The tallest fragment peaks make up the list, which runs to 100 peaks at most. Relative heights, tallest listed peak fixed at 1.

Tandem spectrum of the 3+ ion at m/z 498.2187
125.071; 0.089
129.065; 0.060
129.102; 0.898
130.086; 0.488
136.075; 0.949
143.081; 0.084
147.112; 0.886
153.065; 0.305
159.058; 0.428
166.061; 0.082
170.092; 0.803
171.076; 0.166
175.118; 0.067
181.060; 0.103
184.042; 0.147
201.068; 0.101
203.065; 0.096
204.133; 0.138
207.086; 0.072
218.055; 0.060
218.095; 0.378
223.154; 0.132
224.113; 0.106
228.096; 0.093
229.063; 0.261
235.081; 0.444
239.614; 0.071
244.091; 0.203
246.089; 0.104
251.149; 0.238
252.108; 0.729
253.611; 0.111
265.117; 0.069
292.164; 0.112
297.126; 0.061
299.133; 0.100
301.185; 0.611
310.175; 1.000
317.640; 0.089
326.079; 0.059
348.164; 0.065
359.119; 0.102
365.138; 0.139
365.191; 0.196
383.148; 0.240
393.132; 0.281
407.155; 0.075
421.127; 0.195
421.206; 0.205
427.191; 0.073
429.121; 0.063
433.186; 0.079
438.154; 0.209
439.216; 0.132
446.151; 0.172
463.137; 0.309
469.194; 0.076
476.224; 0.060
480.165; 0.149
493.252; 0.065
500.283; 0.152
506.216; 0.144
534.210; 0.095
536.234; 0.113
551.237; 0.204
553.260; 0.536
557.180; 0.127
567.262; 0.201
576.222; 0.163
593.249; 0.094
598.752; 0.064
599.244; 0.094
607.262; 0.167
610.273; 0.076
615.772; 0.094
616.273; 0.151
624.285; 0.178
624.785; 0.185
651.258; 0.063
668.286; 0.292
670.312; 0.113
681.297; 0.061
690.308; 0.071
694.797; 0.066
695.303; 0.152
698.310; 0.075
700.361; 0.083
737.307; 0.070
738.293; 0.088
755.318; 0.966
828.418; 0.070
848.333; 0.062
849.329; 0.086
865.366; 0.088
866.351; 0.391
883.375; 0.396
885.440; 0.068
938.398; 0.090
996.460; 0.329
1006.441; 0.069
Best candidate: NMNHIQSDNEYK (99%)
Mods: none
Molecular formula: C61H93N19O23S
Matched intensity: 60%
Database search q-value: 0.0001
Measured neutral mass: 1491.634 Da
Stretches of unproven order: N1-M2
Assigned peaks: 147.112 (y(1)); 310.175 (y(2)); 439.216 (y(3)); 553.260 (y(4)); 668.286 (y(5)); 755.318 (y(6)); 883.375 (y(7)); 996.460 (y(8)); 567.262 (y(9) 2+); 624.285 (y(10) 2+); 246.089 (b(2)); 610.273 (b(5)); 129.102 (y(1)-H2O); 130.086 (y(1)-NH3); 292.164 (y(2)-H2O); 421.206 (y(3)-H2O); 536.234 (y(4)-NH3); 651.258 (y(5)-NH3); 737.307 (y(6)-H2O); 738.293 (y(6)-NH3); 865.366 (y(7)-H2O); 866.351 (y(7)-NH3); 433.186 (y(7)-H2O 2+); 615.772 (y(10)-NH3 2+); 681.297 (y(11)-NH3 2+); 229.063 (b(2)-NH3); 480.165 (b(4)-NH3); 593.249 (b(5)-NH3); 297.126 (b(5)-NH3 2+); 218.095 (a(2)); 203.065 (internal-SD); 223.154 (internal-HI-CO); 224.113 (internal-NH-CO); 244.091 (internal-NE); 251.149 (internal-HI); 252.108 (internal-NH); 359.119 (internal-DNE); 365.191 (internal-NHI); 383.148 (internal-MNH); 407.155 (internal-NEY); 446.151 (internal-SDNE); 493.252 (internal-NHIQ); 136.075 (immonium Y); 624.785 (y(10) 2+ iso1)

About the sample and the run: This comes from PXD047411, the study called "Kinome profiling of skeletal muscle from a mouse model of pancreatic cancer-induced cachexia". Sample from Mus musculus. Sample details: strain: C57BL/6J; material: quadriceps muscle; extract: multiplexed kinase inhibitor bead enrichment. Proteins were cut into peptides with trypsin. Instrument: Q Exactive HF (fragmentation by HCD).